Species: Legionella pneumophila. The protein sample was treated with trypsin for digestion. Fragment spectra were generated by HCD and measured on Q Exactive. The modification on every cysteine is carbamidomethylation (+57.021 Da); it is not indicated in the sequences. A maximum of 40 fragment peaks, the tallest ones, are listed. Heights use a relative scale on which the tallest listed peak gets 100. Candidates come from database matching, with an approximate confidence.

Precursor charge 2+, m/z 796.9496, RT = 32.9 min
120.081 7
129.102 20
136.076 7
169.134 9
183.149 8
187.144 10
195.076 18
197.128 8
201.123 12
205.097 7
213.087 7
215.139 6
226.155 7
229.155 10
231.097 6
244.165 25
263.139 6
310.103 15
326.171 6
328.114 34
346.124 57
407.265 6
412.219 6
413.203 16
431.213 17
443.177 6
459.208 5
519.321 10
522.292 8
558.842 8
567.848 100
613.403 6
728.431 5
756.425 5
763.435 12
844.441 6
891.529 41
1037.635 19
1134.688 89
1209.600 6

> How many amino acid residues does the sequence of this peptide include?
14 residues long.

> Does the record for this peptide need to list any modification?
The answer is no.

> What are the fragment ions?
y2 +PK = 244.17, y5 +QLK = 613.40, y6 +D = 728.43, y9 +PLV = 1037.64, y9++ = 519.32, y10 +P = 1134.69, y10++ = 567.85, b2 +ET = 231.10, b3 +D = 346.12, b4 +I = 459.21, y1-H2O = 129.10, y2-H2O = 226.16, y10-H2O++ = 558.84, b2-H2O = 213.09, b3-H2O = 328.11, a4 = 431.21, int. DIP = 326.17, int. PPLV = 407.27, int. PPLVD = 522.29

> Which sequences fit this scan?
ETDIPPLVDQLKPK
Probability correct: 0.99

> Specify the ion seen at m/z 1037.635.
Assignment for m/z 1037.635: y9, i.e. the last 9 residues (PLVDQLKPK), charge 1+.

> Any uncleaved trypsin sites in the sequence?
There are none.

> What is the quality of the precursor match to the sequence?
Against the calculated m/z of 796.9483, the error is +1.6 ppm.